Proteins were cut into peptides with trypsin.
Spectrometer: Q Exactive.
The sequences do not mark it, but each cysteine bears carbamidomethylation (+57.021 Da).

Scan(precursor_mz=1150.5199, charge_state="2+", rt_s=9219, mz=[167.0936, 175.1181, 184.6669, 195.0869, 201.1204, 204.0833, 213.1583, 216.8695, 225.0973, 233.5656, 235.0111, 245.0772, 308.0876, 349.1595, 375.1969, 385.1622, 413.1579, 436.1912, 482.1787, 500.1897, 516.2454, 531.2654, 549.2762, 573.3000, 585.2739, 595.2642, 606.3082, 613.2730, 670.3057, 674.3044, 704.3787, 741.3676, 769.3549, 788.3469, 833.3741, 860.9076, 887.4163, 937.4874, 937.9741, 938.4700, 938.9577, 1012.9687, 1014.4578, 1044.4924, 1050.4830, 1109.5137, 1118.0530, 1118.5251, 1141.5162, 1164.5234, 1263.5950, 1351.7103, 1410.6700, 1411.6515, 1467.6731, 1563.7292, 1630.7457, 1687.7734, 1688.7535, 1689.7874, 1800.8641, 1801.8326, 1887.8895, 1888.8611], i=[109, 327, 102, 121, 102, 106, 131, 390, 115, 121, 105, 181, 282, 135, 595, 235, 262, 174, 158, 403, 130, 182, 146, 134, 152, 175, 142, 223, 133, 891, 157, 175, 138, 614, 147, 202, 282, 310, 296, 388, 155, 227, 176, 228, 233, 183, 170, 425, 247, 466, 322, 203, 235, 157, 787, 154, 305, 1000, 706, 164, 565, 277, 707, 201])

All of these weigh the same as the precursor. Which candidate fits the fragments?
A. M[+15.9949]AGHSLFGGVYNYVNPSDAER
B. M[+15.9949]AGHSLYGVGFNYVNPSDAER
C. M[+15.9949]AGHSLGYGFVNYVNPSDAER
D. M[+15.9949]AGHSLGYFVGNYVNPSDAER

C
Matched b and y ions by option: 14 for A, 16 for B, 20 for C and 18 for D.

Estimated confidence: firm
Fragment matches: 1687.77 = y15; 674.30 = y6; 1467.67 = y13; 1887.89 = y17; 788.35 = y7; 375.20 = y3; 1800.86 = y16; 1164.52 = y10; 1118.53 = b11-H2O; 500.19 = b5; 175.12 = y1; 1263.60 = y11; 1630.75 = y14; 887.42 = y8; 413.16 = b4; 1141.52 = parent-H2O^2; 1410.67 = y12; 385.16 = a4; 1050.48 = y9; 1012.97 = y18^2; 613.27 = b6; 595.26 = b6-H2O; 436.19 = b5-CH4SO; 482.18 = b5-H2O; 833.37 = b8; 549.28 = b6-CH4SO; 769.35 = b8-CH4SO; 349.16 = b4-CH4SO; 670.31 = b7; 195.09 = internal-GH; 225.10 = internal-HS; 167.09 = internal-GH-CO; 201.12 = internal-SL